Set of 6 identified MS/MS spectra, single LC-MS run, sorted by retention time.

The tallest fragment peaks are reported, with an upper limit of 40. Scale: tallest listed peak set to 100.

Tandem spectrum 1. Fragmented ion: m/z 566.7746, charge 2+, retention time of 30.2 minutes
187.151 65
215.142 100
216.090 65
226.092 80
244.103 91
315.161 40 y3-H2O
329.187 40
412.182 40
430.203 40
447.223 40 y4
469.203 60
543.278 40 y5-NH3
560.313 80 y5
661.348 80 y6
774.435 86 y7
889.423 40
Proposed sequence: NEDITINEGK 0.90
Calculated monoisotopic mass: 1131.5408 Da
Protein match: Urease subunit alpha (ureA, P14916)
Protein positions: 115-124
Order not fixed by the main ion series: N1-D3, N7-K10

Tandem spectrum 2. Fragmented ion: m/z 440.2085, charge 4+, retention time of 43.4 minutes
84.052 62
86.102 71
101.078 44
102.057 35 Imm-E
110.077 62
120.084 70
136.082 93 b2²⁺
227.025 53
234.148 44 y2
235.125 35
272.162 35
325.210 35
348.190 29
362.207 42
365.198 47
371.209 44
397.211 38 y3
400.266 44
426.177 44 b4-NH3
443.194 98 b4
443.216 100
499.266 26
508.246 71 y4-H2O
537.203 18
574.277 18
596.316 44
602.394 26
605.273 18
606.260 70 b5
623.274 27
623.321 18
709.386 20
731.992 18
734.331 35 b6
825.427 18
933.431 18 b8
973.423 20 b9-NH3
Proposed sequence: RNGDYQQAGEIEYSK 0.99
Calculated monoisotopic mass: 1756.8016 Da
Protein match: Chaperone protein ClpB (clpB, P71404)
Protein positions: 488-502
Order not fixed by the main ion series: R1-N2, G3-D4, Q7-A8, G9-E12, S14-K15

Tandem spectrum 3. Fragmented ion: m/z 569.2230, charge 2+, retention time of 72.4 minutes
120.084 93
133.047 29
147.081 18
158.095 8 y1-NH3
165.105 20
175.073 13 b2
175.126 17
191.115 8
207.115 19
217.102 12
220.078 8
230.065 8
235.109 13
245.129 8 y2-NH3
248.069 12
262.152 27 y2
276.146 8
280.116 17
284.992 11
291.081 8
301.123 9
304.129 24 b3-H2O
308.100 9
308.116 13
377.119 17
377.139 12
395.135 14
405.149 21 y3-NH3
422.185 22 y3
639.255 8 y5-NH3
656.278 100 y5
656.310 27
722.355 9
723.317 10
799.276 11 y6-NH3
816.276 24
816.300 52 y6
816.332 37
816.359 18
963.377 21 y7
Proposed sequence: SSFC(cam)SFC(cam)SR 0.99
Calculated monoisotopic mass: 1136.4379 Da
Order not fixed by the main ion series: S5-F6, S8-R9

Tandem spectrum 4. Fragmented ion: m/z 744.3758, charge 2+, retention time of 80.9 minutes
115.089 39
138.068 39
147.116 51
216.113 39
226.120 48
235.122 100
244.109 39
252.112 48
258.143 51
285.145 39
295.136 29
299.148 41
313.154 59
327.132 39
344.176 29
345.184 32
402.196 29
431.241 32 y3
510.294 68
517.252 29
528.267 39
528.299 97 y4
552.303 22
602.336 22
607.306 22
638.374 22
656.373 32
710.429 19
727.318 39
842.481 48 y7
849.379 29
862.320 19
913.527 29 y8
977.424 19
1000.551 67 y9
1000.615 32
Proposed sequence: FDPQSAVSKPHFK 0.90
Calculated monoisotopic mass: 1486.7569 Da
Protein match: Fumarate reductase iron-sulfur subunit (frdB, O06914)
Protein positions: 15-27
Order not fixed by the main ion series: F1-Q4, V7-K9, H11-K13

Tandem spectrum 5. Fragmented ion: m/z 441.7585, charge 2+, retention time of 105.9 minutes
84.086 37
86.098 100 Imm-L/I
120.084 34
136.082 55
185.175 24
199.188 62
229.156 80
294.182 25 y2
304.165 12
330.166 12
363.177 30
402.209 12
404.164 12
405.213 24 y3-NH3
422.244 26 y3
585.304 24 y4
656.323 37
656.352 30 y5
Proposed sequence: IIAYQFK 0.98
Calculated monoisotopic mass: 881.5011 Da
Order not fixed by the main ion series: F6-K7

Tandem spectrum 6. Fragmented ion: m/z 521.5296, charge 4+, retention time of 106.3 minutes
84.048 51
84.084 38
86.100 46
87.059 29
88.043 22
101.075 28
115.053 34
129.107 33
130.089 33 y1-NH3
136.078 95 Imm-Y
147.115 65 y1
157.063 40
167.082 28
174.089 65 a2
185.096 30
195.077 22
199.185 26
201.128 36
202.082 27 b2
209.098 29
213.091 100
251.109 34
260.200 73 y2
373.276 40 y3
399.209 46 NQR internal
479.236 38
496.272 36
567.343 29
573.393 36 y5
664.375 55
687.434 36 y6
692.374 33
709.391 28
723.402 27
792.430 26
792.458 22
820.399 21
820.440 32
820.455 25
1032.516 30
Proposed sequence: NSPNQRPVQPDYNTVIIK 0.90
Calculated monoisotopic mass: 2082.0858 Da
Order not fixed by the main ion series: N1-S2, P3-Y12, T14-V15

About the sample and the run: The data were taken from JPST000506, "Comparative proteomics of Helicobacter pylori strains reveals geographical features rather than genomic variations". Proteolysis was carried out with trypsin.